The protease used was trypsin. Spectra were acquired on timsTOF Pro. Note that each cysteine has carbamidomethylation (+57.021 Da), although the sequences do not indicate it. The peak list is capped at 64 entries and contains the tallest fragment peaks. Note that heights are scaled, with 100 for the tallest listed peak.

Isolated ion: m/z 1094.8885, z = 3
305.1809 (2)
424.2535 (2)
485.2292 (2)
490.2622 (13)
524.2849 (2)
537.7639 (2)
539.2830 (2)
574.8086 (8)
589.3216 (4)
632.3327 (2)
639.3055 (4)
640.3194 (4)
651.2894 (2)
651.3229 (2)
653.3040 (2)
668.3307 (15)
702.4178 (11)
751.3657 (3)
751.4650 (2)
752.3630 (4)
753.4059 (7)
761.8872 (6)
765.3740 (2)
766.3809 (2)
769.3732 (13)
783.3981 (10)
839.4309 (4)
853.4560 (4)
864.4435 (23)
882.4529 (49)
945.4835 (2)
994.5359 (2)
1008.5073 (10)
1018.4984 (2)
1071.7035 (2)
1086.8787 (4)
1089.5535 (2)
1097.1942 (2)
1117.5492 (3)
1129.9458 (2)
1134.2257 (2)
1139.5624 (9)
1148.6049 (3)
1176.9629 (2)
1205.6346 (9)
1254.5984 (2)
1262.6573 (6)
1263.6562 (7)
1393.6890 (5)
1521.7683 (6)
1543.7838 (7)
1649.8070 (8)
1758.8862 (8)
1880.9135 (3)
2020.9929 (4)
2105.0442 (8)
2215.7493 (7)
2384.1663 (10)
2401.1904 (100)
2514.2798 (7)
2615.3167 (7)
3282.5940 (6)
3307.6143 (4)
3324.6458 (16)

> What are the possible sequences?
VNPIDETLPAQNIDIQQMGGPWYLVNAASK (prob. 0.99)

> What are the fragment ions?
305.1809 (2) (y3)
424.2535 (2) (b4)
485.2292 (2) (none)
490.2622 (13) (y5)
524.2849 (2) (internal-PAQNI)
537.7639 (2) (none)
539.2830 (2) (b5)
574.8086 (8) (y10 2+)
589.3216 (4) (y6)
632.3327 (2) (none)
639.3055 (4) (internal-PAQNID)
640.3194 (4) (none)
651.2894 (2) (b6-NH3)
651.3229 (2) (none)
653.3040 (2) (none)
668.3307 (15) (b6)
702.4178 (11) (y7)
751.3657 (3) (b7-H2O)
751.4650 (2) (none)
752.3630 (4) (y14-H2O 2+)
753.4059 (7) (none)
761.8872 (6) (none)
765.3740 (2) (none)
766.3809 (2) (none)
769.3732 (13) (b7)
783.3981 (10) (none)
839.4309 (4) (none)
853.4560 (4) (none)
864.4435 (23) (b8-H2O)
882.4529 (49) (b8)
945.4835 (2) (none)
994.5359 (2) (none)
1008.5073 (10) (none)
1018.4984 (2) (none)
1071.7035 (2) (none)
1086.8787 (4) (none)
1089.5535 (2) (none)
1097.1942 (2) (none)
1117.5492 (3) (none)
1129.9458 (2) (none)
1134.2257 (2) (none)
1139.5624 (9) (none)
1148.6049 (3) (y10)
1176.9629 (2) (none)
1205.6346 (9) (y11)
1254.5984 (2) (none)
1262.6573 (6) (y12)
1263.6562 (7) (y12 isotope)
1393.6890 (5) (y13)
1521.7683 (6) (y14)
1543.7838 (7) (none)
1649.8070 (8) (y15)
1758.8862 (8) (none)
1880.9135 (3) (none)
2020.9929 (4) (b18)
2105.0442 (8) (y19)
2215.7493 (7) (none)
2384.1663 (10) (y22-NH3)
2401.1904 (100) (y22)
2514.2798 (7) (y23)
2615.3167 (7) (y24)
3282.5940 (6) (none)
3307.6143 (4) (none)
3324.6458 (16) (none)